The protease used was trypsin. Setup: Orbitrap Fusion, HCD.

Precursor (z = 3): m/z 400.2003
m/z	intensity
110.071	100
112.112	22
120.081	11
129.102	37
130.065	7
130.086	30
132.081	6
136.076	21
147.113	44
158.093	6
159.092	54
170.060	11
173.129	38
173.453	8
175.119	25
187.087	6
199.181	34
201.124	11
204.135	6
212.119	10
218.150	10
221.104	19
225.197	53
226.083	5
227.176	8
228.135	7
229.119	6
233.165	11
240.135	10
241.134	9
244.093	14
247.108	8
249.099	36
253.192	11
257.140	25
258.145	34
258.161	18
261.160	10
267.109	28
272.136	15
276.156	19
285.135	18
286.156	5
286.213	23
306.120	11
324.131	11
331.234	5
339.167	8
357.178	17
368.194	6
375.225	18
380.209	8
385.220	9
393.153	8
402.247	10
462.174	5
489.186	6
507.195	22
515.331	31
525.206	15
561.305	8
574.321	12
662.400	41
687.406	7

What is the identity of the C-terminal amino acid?
Lysine, symbol K.

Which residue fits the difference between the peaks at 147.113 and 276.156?
A difference of 129.043 is observed; it matches glutamate (E), residue mass 129.043.

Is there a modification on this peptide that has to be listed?
No, there is none to report.

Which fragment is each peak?
147.113 -> y1 +K, 276.156 -> y2 +E, 375.225 -> y3 +V, 561.305 -> y4 +W, 267.109 -> b2 +EH, 324.131 -> b3 +G, 525.206 -> b5 +SN, 129.102 -> y1-H2O, 130.086 -> y1-NH3, 258.145 -> y2-H2O, 249.099 -> b2-H2O, 306.120 -> b3-H2O, 393.153 -> b4-H2O, 507.195 -> b5-H2O, 110.071 -> Imm-H, 159.092 -> Imm-W

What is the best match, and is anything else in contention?
EHGSNIWVEK (confidence 0.99)

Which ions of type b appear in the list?
b2, b3 and b5.

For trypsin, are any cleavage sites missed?
No, none.

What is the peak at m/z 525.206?
m/z 525.206 is assigned as b5, that is, the first 5 residues (EHGSN), charge 1+.

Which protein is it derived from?
Isoleucine--tRNA ligase (ileS, Q8RH47), residues 499 to 508.